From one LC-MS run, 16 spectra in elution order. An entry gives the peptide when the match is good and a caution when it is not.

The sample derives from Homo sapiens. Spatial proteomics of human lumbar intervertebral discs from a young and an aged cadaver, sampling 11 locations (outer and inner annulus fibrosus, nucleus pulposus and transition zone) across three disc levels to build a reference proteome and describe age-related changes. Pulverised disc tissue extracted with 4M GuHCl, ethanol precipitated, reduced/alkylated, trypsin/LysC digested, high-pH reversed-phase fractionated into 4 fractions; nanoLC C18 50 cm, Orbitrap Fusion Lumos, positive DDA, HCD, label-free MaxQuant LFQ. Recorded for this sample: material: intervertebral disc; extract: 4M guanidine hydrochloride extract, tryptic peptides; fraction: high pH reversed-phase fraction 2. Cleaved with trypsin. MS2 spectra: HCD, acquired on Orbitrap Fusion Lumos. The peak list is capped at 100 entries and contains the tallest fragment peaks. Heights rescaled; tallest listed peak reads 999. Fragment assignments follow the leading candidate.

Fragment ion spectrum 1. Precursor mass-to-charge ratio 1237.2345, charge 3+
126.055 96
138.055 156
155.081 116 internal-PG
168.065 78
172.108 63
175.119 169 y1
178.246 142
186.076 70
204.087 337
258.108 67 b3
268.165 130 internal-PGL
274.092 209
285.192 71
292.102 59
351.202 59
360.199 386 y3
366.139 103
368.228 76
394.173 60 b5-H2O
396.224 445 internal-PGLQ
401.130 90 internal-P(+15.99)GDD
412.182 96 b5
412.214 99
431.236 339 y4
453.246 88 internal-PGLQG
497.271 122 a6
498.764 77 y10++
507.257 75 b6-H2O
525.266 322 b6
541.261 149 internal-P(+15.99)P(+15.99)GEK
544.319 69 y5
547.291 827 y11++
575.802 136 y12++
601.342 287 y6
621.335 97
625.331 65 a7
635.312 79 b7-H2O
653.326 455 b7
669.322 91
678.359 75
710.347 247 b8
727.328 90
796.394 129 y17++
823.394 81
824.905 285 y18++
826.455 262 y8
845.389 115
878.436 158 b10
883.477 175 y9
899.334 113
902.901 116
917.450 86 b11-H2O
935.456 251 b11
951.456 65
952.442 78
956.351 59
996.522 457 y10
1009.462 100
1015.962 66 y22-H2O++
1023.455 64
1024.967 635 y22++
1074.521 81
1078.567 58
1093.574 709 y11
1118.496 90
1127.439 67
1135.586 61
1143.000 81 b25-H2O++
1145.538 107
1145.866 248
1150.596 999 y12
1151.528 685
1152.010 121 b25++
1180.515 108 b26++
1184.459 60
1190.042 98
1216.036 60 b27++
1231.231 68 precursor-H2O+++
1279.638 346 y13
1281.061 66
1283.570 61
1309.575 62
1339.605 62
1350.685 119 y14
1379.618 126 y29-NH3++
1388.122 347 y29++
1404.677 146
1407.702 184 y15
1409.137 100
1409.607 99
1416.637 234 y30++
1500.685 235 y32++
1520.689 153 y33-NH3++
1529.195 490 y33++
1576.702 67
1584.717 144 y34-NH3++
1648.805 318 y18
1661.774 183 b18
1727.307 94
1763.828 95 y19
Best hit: AGEPGLQGPAGP(+15.99)P(+15.99)GEKGEP(+15.99)GDDGPSGAEGPP(+15.99)GPQGLAGQR - 0.25

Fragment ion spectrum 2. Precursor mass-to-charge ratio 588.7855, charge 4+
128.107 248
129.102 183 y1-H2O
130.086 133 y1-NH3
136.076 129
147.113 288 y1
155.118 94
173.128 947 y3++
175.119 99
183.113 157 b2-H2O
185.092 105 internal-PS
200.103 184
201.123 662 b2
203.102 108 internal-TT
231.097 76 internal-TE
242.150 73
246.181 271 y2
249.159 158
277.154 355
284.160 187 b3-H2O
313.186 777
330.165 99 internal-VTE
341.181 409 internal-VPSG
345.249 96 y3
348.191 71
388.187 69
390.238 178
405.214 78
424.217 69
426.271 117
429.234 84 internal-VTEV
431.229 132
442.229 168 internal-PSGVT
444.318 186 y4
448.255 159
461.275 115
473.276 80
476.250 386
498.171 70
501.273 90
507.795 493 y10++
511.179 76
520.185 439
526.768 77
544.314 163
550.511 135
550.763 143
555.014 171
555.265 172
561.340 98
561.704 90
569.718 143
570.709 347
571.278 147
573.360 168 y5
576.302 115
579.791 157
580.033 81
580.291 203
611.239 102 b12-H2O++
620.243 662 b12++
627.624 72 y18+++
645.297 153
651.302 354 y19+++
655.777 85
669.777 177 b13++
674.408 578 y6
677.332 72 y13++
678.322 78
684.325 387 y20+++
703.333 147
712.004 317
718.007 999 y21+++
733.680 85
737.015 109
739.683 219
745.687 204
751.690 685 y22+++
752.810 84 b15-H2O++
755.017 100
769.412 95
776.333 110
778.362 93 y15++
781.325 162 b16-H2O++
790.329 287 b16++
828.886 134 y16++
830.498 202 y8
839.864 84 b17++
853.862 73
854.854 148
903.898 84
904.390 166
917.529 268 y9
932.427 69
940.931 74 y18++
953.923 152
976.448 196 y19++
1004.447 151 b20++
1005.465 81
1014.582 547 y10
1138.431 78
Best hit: VTTVASHTSDSDVPSGVTEVVVK + a calcium ion in place of two protons (+37.947 Da) (site open) - 0.90

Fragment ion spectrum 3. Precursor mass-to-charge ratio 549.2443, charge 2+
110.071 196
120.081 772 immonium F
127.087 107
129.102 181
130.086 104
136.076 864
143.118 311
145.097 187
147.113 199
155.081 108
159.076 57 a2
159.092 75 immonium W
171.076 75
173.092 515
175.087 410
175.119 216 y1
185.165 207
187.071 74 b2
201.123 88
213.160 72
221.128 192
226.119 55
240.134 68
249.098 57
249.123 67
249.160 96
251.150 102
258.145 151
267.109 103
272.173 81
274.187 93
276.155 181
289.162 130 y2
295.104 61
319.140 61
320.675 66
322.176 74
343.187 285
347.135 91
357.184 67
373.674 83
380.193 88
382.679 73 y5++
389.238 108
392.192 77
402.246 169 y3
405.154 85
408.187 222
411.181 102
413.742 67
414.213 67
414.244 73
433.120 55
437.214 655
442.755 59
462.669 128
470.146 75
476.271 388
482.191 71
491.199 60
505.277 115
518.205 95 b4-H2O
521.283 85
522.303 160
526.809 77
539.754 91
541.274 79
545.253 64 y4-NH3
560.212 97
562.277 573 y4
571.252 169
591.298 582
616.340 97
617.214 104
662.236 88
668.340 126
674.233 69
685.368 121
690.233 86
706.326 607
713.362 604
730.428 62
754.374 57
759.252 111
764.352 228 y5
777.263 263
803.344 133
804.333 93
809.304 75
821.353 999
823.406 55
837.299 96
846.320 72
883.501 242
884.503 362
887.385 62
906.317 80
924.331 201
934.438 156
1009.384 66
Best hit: EGFW(+15.99)C(+57.02)LNR - 0.40

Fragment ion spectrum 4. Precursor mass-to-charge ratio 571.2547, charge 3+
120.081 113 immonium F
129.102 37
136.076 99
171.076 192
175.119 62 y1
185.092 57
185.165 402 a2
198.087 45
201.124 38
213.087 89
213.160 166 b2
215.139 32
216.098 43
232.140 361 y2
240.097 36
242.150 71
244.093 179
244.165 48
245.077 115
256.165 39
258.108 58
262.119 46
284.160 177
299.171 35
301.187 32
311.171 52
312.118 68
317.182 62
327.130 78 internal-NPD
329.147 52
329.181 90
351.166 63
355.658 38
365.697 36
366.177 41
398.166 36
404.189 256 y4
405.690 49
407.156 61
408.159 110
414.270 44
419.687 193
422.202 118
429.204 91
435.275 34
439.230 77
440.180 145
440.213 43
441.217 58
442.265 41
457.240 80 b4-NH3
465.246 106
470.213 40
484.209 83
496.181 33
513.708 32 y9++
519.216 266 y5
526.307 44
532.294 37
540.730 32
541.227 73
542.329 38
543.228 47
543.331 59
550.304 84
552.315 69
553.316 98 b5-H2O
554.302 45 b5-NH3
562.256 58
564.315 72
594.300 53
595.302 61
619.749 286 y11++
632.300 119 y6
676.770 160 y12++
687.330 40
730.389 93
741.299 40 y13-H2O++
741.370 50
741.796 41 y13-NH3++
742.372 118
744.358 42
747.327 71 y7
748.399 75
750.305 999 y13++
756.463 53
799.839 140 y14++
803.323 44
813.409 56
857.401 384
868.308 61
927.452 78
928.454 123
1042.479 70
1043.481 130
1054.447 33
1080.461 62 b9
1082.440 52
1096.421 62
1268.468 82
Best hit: LVFNPDQEDLDGDGR with a sodium ion in place of a proton (+21.982 Da); the site is not settled - 0.90

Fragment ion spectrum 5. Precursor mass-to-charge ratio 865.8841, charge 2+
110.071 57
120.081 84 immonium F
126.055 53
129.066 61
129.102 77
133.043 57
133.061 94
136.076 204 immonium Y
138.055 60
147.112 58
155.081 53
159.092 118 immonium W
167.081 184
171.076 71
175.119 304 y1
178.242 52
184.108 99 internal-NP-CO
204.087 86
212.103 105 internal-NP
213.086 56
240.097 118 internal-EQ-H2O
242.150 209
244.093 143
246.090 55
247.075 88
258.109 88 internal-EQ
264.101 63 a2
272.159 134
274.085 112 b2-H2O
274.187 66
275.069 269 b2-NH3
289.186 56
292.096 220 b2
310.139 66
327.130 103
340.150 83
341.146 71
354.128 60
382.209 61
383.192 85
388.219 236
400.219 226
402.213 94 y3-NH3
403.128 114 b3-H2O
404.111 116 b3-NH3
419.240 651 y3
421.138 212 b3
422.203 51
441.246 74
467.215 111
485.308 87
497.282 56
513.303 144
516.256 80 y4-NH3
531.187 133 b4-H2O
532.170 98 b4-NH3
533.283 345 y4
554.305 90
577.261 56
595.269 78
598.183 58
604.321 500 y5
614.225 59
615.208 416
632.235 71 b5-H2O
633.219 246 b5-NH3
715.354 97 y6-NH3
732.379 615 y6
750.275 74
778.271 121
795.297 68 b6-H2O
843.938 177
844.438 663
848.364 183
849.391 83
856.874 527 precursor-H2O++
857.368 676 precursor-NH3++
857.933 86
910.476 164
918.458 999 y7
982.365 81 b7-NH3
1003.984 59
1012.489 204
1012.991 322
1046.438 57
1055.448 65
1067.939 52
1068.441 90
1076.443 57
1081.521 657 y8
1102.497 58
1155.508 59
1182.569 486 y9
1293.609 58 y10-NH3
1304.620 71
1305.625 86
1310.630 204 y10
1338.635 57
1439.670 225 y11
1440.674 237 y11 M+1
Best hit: QM(+31.99)EQTYWQANPFR - 0.90
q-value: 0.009

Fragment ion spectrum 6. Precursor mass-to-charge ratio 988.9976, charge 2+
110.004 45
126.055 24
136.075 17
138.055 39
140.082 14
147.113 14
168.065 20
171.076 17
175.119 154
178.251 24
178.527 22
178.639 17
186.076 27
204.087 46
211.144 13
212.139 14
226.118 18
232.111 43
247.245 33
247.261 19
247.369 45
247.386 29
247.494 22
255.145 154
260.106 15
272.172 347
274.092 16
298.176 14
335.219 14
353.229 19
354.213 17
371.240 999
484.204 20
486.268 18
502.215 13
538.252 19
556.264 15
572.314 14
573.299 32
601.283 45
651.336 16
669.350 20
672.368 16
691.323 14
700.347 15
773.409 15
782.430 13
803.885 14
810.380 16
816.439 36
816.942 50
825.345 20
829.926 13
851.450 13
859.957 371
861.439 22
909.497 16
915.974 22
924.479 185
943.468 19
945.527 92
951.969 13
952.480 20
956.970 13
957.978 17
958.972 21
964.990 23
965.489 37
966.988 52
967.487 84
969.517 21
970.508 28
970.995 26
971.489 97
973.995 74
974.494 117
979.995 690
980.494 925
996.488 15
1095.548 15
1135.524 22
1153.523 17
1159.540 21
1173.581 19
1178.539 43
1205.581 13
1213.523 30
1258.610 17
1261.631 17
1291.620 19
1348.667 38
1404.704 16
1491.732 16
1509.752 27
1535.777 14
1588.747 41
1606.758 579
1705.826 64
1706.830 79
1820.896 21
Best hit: no reliable match

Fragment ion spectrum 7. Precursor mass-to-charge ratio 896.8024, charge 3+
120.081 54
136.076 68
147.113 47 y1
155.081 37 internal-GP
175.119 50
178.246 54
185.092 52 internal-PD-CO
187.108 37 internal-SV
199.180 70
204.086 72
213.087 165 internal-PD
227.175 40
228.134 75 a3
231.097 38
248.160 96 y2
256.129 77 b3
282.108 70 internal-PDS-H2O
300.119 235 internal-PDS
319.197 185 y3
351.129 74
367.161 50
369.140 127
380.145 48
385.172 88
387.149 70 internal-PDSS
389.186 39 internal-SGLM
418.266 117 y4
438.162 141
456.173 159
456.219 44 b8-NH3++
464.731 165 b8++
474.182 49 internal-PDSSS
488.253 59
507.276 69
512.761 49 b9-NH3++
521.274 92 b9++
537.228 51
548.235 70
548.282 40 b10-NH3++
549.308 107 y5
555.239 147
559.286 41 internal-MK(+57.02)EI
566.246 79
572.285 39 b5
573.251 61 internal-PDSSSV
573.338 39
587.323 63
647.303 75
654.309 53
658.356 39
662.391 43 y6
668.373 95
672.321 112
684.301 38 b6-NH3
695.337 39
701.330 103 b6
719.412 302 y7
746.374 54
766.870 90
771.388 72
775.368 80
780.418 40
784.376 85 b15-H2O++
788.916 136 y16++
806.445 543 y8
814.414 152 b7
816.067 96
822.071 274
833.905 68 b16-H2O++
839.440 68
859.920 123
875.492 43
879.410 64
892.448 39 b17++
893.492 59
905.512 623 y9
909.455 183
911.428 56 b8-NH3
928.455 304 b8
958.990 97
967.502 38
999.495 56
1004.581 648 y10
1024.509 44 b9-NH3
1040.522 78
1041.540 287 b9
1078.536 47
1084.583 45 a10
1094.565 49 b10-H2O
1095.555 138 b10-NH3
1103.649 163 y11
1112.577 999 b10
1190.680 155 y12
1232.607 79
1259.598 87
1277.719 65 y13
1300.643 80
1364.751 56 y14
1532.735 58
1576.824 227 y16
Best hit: TGPMK(+57.02)EINLAPDSSSVVVSGLMVATK - 0.30 or (+57.02)-TGPMKEINLAPDSSSVVVSGLMVATK - 0.25 or TGPM(+57.02)KEINLAPDSSSVVVSGLMVATK - 0.15

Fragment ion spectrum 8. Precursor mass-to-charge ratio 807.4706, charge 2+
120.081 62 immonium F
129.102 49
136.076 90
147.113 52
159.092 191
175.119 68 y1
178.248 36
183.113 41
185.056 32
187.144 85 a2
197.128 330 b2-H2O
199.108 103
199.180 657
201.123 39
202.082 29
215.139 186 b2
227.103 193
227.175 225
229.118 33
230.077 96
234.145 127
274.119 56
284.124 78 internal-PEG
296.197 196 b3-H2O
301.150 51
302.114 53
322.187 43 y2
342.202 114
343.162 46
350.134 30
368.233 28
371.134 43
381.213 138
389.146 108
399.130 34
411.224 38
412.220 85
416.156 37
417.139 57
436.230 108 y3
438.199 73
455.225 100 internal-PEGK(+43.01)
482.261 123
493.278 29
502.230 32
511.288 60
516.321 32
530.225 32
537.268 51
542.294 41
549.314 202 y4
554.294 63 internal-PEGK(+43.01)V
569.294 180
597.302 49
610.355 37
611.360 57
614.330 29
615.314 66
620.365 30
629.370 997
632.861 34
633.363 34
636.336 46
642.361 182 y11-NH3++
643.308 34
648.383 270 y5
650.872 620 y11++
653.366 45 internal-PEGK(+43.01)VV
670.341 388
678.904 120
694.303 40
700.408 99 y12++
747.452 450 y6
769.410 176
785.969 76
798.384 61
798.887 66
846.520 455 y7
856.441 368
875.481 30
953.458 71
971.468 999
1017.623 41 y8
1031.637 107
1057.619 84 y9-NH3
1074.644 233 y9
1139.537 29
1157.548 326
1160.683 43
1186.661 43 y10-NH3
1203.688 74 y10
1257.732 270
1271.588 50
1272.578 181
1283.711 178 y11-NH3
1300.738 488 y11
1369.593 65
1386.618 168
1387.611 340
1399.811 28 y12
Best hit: ITVPEGK(+43.01)VVVLNFR - 0.90
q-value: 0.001

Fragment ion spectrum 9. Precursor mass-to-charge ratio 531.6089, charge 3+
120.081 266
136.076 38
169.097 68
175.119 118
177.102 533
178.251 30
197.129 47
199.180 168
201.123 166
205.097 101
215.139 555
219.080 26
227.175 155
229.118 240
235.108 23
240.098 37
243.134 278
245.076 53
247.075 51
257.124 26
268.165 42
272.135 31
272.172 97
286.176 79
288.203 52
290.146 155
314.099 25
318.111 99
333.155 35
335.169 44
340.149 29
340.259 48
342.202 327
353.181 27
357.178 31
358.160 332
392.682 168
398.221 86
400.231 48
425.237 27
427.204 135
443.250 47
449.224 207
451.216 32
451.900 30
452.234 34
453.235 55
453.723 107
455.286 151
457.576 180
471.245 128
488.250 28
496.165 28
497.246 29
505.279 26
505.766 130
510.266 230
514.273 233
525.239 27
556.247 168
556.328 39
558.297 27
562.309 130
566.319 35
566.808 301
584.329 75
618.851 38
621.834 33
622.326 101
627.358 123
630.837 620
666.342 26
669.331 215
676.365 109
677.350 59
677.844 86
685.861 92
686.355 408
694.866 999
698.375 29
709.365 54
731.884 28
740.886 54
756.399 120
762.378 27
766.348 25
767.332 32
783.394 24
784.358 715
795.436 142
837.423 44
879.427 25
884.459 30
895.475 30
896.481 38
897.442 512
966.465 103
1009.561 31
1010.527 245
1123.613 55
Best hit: no peptide assigned

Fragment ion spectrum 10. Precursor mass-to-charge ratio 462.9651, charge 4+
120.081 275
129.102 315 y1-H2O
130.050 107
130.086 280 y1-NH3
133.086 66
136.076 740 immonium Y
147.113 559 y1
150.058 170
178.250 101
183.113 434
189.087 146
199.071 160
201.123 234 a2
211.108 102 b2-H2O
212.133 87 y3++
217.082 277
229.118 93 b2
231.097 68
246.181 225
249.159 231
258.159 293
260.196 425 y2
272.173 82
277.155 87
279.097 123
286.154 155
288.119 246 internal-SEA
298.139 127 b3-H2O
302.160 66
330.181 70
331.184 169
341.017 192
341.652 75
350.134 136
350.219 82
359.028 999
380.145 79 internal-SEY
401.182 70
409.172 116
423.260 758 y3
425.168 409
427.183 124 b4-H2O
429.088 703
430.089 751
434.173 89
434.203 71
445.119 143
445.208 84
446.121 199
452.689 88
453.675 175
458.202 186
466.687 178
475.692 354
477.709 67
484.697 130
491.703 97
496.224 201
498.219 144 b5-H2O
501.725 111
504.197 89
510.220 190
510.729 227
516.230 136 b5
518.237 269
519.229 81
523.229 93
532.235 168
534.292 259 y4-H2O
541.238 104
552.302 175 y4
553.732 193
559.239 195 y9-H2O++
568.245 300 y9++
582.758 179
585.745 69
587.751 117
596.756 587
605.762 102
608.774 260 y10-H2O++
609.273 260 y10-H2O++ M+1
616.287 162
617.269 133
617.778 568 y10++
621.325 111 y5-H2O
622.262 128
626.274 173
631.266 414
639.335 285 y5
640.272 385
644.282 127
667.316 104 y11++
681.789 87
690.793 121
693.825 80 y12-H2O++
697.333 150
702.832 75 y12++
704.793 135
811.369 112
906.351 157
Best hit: EVSEAVVDTLESEYLK plus a calcium ion in place of two protons (+37.947 Da), site not determined - 0.90

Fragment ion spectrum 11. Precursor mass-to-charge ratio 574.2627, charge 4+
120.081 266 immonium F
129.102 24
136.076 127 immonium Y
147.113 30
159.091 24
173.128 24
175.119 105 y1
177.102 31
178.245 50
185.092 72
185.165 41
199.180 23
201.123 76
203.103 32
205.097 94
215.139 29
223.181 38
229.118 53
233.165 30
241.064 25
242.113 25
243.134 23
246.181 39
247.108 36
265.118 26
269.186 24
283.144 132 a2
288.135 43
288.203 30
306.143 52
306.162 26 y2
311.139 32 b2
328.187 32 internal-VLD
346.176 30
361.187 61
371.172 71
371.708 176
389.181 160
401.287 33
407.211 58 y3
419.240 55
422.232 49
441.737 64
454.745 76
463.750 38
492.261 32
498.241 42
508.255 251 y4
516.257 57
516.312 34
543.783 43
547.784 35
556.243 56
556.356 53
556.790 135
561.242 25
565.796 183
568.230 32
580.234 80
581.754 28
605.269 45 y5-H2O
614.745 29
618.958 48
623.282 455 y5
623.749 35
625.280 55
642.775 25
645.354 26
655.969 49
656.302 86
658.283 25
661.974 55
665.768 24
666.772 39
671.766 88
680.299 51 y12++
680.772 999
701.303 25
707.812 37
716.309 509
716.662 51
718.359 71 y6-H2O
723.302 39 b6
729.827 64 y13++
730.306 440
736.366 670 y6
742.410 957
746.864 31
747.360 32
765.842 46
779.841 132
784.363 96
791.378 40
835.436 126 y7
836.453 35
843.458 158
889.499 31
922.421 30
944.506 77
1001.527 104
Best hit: FYEGPELVADSNVVLDTTMR plus a calcium ion in place of two protons (+37.947 Da), site not determined - 0.90

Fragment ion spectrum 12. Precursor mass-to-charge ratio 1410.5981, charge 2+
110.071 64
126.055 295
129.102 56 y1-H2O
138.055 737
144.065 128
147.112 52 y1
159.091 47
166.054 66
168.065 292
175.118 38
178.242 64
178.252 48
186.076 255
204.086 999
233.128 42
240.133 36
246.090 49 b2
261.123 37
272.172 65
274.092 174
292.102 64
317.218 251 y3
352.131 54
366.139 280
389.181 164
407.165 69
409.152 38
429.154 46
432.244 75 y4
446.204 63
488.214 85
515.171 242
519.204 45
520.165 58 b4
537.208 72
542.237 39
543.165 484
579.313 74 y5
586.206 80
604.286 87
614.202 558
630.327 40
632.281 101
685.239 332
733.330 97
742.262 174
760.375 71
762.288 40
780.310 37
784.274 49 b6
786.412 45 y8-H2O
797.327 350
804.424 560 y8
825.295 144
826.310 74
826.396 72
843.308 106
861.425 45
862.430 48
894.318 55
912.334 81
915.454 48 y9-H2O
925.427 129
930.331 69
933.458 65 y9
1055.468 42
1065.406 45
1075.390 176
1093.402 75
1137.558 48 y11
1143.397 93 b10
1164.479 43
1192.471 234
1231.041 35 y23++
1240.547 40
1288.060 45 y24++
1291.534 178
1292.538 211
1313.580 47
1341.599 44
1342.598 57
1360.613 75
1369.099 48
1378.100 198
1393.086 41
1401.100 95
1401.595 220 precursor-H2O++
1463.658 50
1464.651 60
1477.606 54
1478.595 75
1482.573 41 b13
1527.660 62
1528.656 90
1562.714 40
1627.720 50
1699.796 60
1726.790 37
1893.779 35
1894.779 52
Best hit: NMNC(+57.02)IEMGGNPLENSGFEPGAFDGLK with a sodium ion in place of a proton (+21.982 Da); the site is not settled - 0.40

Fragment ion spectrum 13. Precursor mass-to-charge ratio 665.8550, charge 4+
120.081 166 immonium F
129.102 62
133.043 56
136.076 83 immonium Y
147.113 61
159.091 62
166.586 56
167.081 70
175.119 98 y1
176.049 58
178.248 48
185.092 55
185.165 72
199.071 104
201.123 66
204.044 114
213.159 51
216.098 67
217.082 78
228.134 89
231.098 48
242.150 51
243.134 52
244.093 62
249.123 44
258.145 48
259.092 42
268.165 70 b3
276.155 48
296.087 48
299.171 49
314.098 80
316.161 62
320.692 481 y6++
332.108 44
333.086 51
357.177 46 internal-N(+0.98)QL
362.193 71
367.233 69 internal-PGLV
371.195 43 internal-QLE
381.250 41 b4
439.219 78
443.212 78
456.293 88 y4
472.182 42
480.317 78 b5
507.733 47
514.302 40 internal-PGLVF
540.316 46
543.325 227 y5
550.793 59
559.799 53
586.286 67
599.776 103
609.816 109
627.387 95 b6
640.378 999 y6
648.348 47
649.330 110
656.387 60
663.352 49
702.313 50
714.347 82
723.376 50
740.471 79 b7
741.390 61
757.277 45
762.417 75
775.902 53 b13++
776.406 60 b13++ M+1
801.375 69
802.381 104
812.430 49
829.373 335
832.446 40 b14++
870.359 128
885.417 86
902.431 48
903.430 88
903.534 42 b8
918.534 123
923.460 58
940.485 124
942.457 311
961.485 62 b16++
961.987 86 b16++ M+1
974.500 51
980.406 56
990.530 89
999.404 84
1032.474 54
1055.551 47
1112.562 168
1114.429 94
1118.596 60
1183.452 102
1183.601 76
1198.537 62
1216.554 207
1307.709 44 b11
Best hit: LPGLVFLYM(+15.99)EKN(+0.98)QLEEVPSALPR - 0.65 or LPGLVFLYM(+15.99)EKNQ(+0.98)LEEVPSALPR - 0.30

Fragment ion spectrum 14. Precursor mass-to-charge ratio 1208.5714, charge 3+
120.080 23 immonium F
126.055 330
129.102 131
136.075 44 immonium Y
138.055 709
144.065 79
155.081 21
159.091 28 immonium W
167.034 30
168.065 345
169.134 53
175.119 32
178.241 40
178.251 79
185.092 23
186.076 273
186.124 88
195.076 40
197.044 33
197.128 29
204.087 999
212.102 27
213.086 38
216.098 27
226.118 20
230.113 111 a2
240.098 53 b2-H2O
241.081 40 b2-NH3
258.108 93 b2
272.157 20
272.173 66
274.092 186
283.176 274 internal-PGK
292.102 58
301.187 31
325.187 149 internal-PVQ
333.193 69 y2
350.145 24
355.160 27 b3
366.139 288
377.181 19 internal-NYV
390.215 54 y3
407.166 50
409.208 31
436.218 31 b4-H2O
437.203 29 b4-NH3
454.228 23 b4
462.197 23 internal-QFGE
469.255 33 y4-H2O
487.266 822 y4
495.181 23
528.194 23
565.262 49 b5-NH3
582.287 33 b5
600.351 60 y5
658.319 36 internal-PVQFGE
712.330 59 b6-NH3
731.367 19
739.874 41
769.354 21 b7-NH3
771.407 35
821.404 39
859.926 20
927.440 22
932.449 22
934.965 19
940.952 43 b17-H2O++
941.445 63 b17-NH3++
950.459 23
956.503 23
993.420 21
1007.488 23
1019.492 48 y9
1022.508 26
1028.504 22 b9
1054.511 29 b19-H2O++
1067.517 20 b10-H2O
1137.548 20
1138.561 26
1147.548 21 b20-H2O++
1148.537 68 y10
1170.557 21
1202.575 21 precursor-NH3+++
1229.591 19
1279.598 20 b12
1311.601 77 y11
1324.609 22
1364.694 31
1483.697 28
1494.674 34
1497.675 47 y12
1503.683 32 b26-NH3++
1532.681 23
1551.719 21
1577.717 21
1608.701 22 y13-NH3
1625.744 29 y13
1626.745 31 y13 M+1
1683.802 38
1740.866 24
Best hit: QEPVQFGEIGGHTQINYVQWYEC(+57.02)GTTIPGKW as its M+1 isotope - 0.80 or QEPVQFGEIGGHTQIN(+0.98)YVQWYEC(+57.02)GTTIPGKW - 0.05

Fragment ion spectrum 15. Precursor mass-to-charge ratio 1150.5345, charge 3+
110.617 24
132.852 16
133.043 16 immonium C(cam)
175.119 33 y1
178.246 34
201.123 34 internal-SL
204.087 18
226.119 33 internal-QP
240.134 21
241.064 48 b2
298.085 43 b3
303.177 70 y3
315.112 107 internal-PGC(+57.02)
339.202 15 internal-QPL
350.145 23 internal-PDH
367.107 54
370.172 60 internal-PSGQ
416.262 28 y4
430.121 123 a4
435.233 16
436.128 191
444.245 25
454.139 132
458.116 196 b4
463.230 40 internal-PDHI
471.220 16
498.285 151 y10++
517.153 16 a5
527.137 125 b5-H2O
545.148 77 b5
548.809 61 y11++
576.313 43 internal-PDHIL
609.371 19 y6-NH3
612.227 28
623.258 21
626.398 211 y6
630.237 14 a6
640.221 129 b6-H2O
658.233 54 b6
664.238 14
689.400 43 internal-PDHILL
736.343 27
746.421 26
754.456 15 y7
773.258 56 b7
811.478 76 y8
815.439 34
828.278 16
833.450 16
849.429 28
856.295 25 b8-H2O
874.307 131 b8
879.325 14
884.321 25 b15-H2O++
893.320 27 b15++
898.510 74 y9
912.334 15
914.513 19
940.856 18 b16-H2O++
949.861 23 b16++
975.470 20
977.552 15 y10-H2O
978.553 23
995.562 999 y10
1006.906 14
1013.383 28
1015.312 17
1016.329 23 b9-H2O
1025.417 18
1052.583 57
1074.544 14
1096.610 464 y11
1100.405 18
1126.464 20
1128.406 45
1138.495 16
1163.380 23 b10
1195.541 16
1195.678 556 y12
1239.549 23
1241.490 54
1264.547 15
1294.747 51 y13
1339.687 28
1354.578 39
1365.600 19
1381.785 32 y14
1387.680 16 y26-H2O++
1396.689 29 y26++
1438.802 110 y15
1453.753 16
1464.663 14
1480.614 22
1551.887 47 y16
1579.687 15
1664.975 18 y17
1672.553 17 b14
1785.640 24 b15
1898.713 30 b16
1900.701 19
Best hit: C(+39.99)PGC(+57.02)SLDTC(+57.02)EC(+57.02)PDHILLGSVVTPSGQPLLGAR - 0.75

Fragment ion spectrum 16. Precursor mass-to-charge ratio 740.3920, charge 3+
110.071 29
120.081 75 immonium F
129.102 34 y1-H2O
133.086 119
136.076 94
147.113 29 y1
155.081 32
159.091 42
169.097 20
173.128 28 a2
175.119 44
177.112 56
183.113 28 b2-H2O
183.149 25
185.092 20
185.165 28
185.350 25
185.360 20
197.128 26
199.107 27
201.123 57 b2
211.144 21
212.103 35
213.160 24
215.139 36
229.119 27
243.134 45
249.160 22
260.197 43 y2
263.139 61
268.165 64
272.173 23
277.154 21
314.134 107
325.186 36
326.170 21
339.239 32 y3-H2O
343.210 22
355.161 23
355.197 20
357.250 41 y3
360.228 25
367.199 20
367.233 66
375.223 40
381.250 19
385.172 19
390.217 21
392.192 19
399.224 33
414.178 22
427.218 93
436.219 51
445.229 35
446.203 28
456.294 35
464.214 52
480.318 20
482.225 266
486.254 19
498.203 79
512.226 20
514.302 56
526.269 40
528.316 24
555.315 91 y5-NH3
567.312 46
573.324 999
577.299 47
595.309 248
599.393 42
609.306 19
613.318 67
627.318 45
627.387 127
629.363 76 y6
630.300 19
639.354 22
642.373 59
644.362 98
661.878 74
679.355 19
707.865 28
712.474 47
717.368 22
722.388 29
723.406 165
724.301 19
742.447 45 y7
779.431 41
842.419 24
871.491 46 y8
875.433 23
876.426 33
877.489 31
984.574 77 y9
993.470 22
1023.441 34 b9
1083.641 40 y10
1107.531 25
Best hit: VTFN(+0.98)GLN(+0.98)QM(+15.99)IVIELGTNPLK - 0.60 or VTFN(+0.98)GLNQ(+0.98)M(+15.99)IVIELGTNPLK - 0.25